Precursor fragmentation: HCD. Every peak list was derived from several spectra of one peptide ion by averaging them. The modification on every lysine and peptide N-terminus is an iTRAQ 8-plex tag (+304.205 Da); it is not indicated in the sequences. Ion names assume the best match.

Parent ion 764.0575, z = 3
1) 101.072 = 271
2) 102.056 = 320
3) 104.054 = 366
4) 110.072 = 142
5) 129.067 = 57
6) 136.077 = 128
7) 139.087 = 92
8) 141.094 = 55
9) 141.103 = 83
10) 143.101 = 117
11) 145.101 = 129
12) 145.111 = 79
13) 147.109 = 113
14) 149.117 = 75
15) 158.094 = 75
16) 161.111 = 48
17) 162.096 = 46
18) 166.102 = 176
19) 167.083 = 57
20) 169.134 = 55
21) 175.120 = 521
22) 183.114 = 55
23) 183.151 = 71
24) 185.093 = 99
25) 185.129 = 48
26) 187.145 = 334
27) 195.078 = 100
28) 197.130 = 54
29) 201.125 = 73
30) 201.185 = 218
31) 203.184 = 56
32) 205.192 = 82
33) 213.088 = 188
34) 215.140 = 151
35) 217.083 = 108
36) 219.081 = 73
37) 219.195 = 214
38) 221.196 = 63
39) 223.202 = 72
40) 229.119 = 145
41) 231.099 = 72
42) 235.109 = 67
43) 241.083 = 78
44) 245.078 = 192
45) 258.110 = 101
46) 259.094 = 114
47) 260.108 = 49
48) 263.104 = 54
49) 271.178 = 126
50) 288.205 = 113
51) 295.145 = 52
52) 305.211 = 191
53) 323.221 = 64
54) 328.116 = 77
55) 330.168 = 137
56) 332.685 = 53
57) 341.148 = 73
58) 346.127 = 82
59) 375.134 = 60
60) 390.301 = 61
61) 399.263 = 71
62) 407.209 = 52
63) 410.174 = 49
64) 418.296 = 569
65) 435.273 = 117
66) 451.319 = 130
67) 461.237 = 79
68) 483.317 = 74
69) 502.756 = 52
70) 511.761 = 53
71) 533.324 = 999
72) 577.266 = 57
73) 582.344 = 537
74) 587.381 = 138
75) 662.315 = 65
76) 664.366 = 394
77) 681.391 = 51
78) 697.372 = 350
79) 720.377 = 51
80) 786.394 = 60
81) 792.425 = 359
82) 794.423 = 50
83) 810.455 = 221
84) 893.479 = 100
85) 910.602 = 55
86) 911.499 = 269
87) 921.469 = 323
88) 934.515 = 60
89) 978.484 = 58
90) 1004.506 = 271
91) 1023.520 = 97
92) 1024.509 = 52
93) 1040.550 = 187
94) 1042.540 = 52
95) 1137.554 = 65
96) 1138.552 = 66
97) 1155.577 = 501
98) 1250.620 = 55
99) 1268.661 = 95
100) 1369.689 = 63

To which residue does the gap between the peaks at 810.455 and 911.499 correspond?
It works out to 101.044, which fits threonine (T) (residue mass 101.048).

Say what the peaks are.
101.072 [Imm-Q], 102.056 [Imm-E], 104.054 [Imm-M], 158.094 [y1-NH3], 175.120 [y1], 187.145 [int TI-CO], 197.130 [int TI-H2O], 201.125 [int ID-CO], 213.088 [int ET-H2O], 215.140 [int TI], 217.083 [int DE-CO], 229.119 [int ID], 231.099 [int ET], 235.109 [int DF-CO], 245.078 [int DE], 258.110 [int QE], 260.108 [int MQ], 263.104 [int DF], 271.178 [y2-NH3], 288.205 [y2], 295.145 [int FF], 305.211 [cleaved tag], 328.116 [int DET-H2O], 330.168 [int TID], 346.127 [int DET], 375.134 [int DMQ], 390.301 [a1], 410.174 [int DFF], 418.296 [b1], 435.273 [y3], 511.761 [y8-H2O^2+], 533.324 [b2], 582.344 [y4], 664.366 [b3], 697.372 [y5], 792.425 [b4], 810.455 [y6], 893.479 [y7-H2O], 911.499 [y7], 921.469 [b5], 1004.506 [b6-H2O], 1023.520 [y8-NH3], 1024.509 [y8-NH3 M+1], 1040.550 [y8], 1137.554 [y9-H2O], 1138.552 [y9-NH3], 1155.577 [y9], 1250.620 [b8], 1268.661 [y10], 1369.689 [y11]

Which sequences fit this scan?
IDMQETIDETLDFFLR
Match confidence: confident, 99%

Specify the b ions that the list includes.
b1, b2, b3, b4, b5 and b8.

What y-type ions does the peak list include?
y1, y2, y3, y4, y5, y6, y7, y8, y9, y10 and y11.

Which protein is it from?
Bifunctional polymyxin resistance protein ArnA (arnA, P77398), residues 636 to 651.